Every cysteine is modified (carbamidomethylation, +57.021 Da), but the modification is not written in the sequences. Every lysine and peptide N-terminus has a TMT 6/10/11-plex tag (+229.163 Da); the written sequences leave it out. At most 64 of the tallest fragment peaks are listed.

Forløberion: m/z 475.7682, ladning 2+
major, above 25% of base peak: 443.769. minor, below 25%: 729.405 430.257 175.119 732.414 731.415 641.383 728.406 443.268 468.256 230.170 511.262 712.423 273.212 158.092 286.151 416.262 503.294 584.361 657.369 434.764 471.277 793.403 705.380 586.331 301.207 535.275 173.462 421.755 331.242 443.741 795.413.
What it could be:
1. AM(+15.99)SIGAR (fairly confident)
Chemical formula: C36[13C]4H72N11[15N]O12S
Calculated mass: 949.5218 Da
Precursor error: +0.1 ppm
Cleavages seen: 5 of 6
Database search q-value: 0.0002
Protein's organism: Homo sapiens
Peak assignments: y1-NH3 158.092, y1 175.119, whole tag 230.170, a1 273.212, y3-NH3 286.151, b1 301.207, y4 416.262, prec-CH4SO²⁺ 443.769, b3-CH4SO 471.277, y5 503.294, b3 535.275, b4-CH4SO 584.361, y6-CH4SO 586.331, b5-CH4SO 641.383, b5 705.380, b6-CH4SO 712.423

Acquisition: The sample material stems from Homo sapiens. Recorded for this sample: material: sperm from semen; clinical group: normal. The proteins had been digested by trypsin. For these measurements the instrument was Orbitrap Fusion and fragmentation was done by HCD.